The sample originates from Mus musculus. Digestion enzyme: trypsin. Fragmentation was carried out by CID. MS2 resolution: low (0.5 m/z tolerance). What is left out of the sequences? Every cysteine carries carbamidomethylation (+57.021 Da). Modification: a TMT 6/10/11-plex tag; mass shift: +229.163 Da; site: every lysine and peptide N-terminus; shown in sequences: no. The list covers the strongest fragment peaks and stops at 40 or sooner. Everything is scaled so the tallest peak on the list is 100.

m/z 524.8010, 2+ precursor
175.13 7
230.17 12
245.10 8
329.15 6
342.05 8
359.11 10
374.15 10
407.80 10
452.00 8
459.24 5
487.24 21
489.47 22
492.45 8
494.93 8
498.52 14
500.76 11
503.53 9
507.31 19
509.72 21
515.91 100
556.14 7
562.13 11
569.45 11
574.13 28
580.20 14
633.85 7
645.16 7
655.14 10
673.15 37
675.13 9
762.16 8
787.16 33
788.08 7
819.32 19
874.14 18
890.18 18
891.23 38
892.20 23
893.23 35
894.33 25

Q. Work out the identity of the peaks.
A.
175.13,y1+
562.13,y5+
675.13,y6+
762.16,y7+
374.15,b2+
487.24,b3+
574.13,b4+
673.15,b5+
787.16,b6+
874.14,b7+
329.15,y6-H2O++
556.14,b4-H2O+
655.14,b5-H2O+
459.24,a3+
645.16,a5+
515.91,precursor-H2O++
788.08,b6+ 13C

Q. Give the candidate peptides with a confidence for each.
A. GSISVNSR (secure)

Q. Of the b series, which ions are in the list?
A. b2, b3, b4, b5, b6 and b7.

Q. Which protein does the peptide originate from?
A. Neurexin-2 (Nrxn2, E9Q7X7), residues 600 to 607 (not unique: other genes encoding it, 1).